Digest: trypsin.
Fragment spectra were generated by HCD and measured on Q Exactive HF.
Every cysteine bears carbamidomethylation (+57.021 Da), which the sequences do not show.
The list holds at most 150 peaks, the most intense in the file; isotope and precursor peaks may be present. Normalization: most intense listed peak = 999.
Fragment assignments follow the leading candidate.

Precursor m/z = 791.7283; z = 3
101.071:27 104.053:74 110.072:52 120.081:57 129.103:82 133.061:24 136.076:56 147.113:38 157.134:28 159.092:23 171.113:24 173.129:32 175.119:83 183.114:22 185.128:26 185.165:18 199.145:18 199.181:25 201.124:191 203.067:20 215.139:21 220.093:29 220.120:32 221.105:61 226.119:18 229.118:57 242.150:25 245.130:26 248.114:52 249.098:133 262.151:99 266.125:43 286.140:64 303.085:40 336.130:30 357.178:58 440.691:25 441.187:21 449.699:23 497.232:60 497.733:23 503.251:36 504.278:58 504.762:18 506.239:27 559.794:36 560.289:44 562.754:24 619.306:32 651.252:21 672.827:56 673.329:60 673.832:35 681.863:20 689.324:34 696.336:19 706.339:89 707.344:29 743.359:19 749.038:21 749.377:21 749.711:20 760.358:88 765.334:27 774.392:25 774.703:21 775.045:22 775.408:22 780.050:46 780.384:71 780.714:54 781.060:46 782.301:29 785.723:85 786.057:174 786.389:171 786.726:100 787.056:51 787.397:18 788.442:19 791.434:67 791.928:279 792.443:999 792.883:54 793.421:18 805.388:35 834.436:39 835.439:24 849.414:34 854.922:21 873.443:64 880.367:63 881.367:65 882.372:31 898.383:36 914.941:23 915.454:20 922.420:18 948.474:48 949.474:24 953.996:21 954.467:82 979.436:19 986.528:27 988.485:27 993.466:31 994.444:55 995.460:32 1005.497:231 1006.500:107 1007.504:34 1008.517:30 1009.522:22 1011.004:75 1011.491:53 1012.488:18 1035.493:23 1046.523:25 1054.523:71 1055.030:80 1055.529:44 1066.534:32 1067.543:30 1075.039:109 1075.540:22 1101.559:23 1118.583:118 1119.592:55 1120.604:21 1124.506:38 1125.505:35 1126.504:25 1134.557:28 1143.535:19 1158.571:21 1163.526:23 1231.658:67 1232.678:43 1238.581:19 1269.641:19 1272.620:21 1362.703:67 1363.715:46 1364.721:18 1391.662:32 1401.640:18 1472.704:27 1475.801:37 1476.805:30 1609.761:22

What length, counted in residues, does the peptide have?
The peptide is 21 residues long.

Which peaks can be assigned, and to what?
175.119: y1
262.151: y2
504.278: y4
619.306: y5
706.339: y6
834.436: y7
948.474: y8
1005.497: y9
503.251: y9^2
1118.583: y10
559.794: y10^2
1231.658: y11
1362.703: y12
681.863: y12^2
1475.801: y13
953.996: y17^2
1011.004: y18^2
1054.523: y19^2
749.038: y20^3
266.125: b2
898.383: b8
449.699: b8^2
506.239: b9^2
1101.559: y10-NH3
248.114: b2-H2O
249.098: b2-NH3
336.130: b3-NH3
651.252: b6-NH3
880.367: b8-H2O
881.367: b8-NH3
440.691: b8-H2O^2
993.466: b9-H2O
994.444: b9-NH3
497.232: b9-H2O^2
1124.506: b10-H2O
562.754: b10-H2O^2
1238.581: b11-NH3
101.071: a1
785.723: parent-H2O^3
786.057: parent-NH3^3
171.113: int. IG
201.124: int. DL-CO
203.067: int. SD
229.118: int. DL
245.130: int. IM
104.053: Imm-M
110.072: Imm-H
497.733: b9-H2O^2 M+1
707.344: y6 M+1
749.377: y20^3 M+1
749.711: y20^3 M+2
786.389: parent-NH3^3 M+1
786.726: parent-NH3^3 M+2
787.056: parent-NH3^3 M+3
835.439: y7 M+1
882.372: b8-NH3 M+1
949.474: y8 M+1
1006.500: y9 M+1
1007.504: y9 M+2
1055.030: y19^2 M+1
1055.529: y19^2 M+2
1119.592: y10 M+1
1120.604: y10 M+2
1125.505: b10-H2O M+1
1126.504: b10-H2O M+2
1363.715: y12 M+1
1364.721: y12 M+2
1476.805: y13 M+1

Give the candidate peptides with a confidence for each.
QHSNSNMVIMLIGNKSDLESR
ID confidence: confident, 99%